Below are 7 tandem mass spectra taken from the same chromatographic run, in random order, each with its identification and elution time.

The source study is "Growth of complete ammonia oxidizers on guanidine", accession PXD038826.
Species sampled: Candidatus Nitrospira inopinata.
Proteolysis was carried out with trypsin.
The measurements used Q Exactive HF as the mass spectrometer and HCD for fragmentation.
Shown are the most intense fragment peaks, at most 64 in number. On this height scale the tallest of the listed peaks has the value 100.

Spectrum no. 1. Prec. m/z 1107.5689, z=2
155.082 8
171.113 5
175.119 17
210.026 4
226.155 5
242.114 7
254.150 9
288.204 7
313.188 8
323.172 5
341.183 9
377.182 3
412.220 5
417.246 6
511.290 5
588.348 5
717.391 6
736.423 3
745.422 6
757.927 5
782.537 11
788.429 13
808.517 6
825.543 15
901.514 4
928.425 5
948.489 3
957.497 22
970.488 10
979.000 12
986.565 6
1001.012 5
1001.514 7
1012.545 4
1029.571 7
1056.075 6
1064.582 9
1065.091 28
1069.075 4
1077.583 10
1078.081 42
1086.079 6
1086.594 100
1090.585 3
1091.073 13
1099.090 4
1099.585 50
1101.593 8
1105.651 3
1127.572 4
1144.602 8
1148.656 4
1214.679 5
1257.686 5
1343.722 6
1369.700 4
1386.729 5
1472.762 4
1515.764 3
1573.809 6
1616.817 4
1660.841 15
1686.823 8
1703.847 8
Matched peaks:
- b2, 171.11
- y1, 175.12
- internal SPG, 242.11
- internal PGV, 254.15
- y2, 288.20
- internal QIA, 313.19
- internal VSPG, 341.18
- b5, 412.22
- y3, 417.25
- b6, 511.29
- y4, 588.35
- y5, 717.39
- y6, 788.43
- y7, 901.51
- y17-NH3²⁺, 970.49
- y17²⁺, 979.00
- y8-NH3, 1012.55
- y8, 1029.57
- y9-NH3, 1127.57
- y9, 1144.60
- y10, 1257.69
- y11-NH3, 1369.70
- y11, 1386.73
- y12, 1515.76
- y13, 1616.82
- y14-NH3, 1686.82
- y14, 1703.85
Peptide call: AVSPGVSTEELDQIAEK[Carbamyl]EIR
How sure: 90%
tR = 53.4 min

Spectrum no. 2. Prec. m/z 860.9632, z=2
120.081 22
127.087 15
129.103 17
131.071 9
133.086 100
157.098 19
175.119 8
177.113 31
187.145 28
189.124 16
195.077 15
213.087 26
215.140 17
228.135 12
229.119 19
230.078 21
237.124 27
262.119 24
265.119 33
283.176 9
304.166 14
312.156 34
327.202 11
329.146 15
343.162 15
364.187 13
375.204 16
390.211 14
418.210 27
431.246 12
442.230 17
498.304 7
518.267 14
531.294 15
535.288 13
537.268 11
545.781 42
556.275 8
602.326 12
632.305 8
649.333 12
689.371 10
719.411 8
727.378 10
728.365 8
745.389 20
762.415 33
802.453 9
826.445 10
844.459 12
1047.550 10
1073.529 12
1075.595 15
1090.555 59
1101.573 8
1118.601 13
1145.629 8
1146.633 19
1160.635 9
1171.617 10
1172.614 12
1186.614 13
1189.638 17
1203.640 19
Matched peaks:
- y2, 189.12
- a2, 237.12
- b2, 265.12
- internal NIV, 327.20
- internal VND, 329.15
- internal NDL, 343.16
- b3, 364.19
- b7²⁺, 431.25
- internal IVND, 442.23
- internal VK[Carbamyl]NI, 498.30
- b4-NH3, 518.27
- b4, 535.29
- b9-NH3²⁺, 537.27
- b9²⁺, 545.78
- b10²⁺, 602.33
- b5-NH3, 632.31
- b5, 649.33
- b6-NH3, 745.39
- b6, 762.42
- b7-NH3, 844.46
- b9-NH3, 1073.53
- b9, 1090.56
- b10, 1203.64
Peptide call: TYVK[Carbamyl]NIVNDLVETIG
How sure: 85%
tR = 80.8 min

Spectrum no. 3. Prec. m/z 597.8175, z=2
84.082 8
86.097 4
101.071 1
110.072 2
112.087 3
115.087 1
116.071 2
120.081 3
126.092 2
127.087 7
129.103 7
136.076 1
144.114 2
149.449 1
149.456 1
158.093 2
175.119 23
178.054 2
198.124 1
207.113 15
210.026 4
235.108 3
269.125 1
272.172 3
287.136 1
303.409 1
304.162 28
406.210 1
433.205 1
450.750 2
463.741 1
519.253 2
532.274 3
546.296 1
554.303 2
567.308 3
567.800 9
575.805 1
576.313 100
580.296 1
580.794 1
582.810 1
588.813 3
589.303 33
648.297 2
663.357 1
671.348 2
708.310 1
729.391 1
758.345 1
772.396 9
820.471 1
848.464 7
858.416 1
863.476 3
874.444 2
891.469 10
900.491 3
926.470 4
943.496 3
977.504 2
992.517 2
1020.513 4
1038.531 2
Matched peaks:
- imm R-NH3, 112.09
- imm F, 120.08
- y1-NH3, 158.09
- y1, 175.12
- a2, 207.11
- b2, 235.11
- y2-NH3, 287.14
- y2, 304.16
- b3, 406.21
- y3, 433.21
- y4, 532.27
- y8²⁺, 554.30
- prec-H2O²⁺, 588.81
- prec-NH3²⁺, 589.30
- b5, 663.36
- y5-NH3, 671.35
- y6-NH3, 772.40
- a7, 863.48
- b7-NH3, 874.44
- b7, 891.47
- y7-NH3, 943.50
- a8, 992.52
- b8, 1020.51
Peptide call: SFK[Carbamyl]TRVEER
How sure: 90%
tR = 15.0 min

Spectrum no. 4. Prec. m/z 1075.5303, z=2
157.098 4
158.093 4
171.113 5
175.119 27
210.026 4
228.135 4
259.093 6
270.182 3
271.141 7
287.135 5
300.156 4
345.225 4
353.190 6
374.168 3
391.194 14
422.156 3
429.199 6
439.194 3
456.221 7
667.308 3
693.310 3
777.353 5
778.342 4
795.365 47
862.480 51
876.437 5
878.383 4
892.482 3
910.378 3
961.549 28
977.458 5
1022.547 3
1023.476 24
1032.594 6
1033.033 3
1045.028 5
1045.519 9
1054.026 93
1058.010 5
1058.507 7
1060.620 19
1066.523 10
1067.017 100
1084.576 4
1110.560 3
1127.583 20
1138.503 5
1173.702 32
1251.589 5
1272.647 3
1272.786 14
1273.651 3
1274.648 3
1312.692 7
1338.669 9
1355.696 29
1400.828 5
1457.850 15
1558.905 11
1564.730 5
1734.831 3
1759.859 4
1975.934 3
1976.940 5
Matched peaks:
- b1, 157.10
- y1-NH3, 158.09
- internal GL, 171.11
- y1, 175.12
- b2, 271.14
- y2-NH3, 287.14
- y3-NH3, 374.17
- y3, 391.19
- b4-NH3, 439.19
- b4, 456.22
- y5, 667.31
- y6-H2O, 777.35
- y6-NH3, 778.34
- y6, 795.37
- y15²⁺, 876.44
- y8, 1023.48
- prec-H2O²⁺, 1066.52
- prec-NH3²⁺, 1067.02
- b10-NH3, 1110.56
- b10, 1127.58
- y9, 1138.50
- y10, 1251.59
- b12-NH3, 1338.67
- b12, 1355.70
- y13-NH3, 1564.73
- y15-NH3, 1734.83
- b15, 1759.86
- b17, 1975.93
- y17-NH3, 1976.94
Peptide call: [Carbamyl]-LNQGLSSRLDLDQFESER
How sure: 85%
tR = 54.4 min

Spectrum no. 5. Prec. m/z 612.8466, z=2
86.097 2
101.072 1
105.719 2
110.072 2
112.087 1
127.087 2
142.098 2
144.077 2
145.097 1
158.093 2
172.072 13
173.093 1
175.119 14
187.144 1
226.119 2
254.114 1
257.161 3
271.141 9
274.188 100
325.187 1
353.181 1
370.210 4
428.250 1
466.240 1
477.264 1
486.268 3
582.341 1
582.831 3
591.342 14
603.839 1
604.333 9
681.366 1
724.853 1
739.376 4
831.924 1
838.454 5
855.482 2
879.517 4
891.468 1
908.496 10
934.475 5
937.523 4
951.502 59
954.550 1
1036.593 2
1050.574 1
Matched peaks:
- imm Q, 101.07
- imm R-NH3, 112.09
- a1, 144.08
- y1-NH3, 158.09
- b1, 172.07
- y1, 175.12
- b2-NH3, 254.11
- y2-NH3, 257.16
- b2, 271.14
- y2, 274.19
- b3-NH3, 353.18
- b3, 370.21
- y4, 486.27
- prec-H2O²⁺, 603.84
- prec-NH3²⁺, 604.33
- y7-NH3, 838.45
- y7, 855.48
- b8-NH3, 934.48
- y8-NH3, 937.52
- b8, 951.50
- y8, 954.55
- y9-NH3, 1036.59
- b9, 1050.57
Peptide call: [Carbamyl]-QVVVNRPDVR
How sure: 85%
tR = 20.8 min

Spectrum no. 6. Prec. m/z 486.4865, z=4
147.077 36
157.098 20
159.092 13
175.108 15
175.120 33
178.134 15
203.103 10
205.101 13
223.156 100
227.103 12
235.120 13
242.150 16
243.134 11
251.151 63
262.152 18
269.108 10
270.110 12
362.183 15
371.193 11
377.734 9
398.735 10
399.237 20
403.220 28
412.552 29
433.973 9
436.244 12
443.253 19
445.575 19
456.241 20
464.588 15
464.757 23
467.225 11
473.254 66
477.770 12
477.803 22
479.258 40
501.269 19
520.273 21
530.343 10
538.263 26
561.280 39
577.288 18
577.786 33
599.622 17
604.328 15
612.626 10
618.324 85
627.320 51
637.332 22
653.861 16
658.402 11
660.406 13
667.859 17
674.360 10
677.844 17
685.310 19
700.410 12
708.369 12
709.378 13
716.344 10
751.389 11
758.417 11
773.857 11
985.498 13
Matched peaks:
- y2, 147.08
- a2, 223.16
- internal PH, 235.12
- internal AVA, 242.15
- internal IE, 243.13
- b2, 251.15
- b3-H2O, 362.18
- b11³⁺, 412.55
- b12³⁺, 445.58
- b4, 467.23
- b13³⁺, 479.26
- b9²⁺, 501.27
- b5, 538.26
- b15³⁺, 561.28
- b16³⁺, 599.62
- b11²⁺, 618.32
- b6, 637.33
- b12²⁺, 667.86
- b7, 708.37
- b13-H2O²⁺, 709.38
- y15-NH3²⁺, 773.86
Peptide call: HIESAVAHRPHVTMDDGA
How sure: 99%
tR = 16.2 min

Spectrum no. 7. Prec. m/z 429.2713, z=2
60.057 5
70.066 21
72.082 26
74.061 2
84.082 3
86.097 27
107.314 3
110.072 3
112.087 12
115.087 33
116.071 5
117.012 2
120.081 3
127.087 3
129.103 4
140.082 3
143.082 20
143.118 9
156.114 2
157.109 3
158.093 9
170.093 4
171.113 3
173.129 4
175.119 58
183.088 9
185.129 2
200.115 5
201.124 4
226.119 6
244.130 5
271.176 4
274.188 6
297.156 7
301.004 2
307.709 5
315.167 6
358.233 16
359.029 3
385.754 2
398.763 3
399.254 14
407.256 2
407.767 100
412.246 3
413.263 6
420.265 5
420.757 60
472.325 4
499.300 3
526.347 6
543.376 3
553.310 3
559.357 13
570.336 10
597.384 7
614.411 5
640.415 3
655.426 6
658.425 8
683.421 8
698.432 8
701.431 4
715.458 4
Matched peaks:
- imm V, 72.08
- imm T, 74.06
- imm L/I, 86.10
- imm R-NH3, 112.09
- a1, 115.09
- b1, 143.08
- y1-H2O, 157.11
- y1-NH3, 158.09
- y1, 175.12
- internal AI, 185.13
- b2-H2O, 226.12
- b2, 244.13
- b3-H2O, 297.16
- y5²⁺, 307.71
- b3, 315.17
- y6²⁺, 358.23
- y3-NH3, 413.26
- prec-H2O²⁺, 420.27
- prec-NH3²⁺, 420.76
- y4-NH3, 526.35
- y4, 543.38
- y5-NH3, 597.38
- y5, 614.41
- a6, 655.43
- b6, 683.42
- y6-NH3, 698.43
- y6, 715.46
Peptide call: [Carbamyl]-VTAIVRR
How sure: 90%
tR = 24.8 min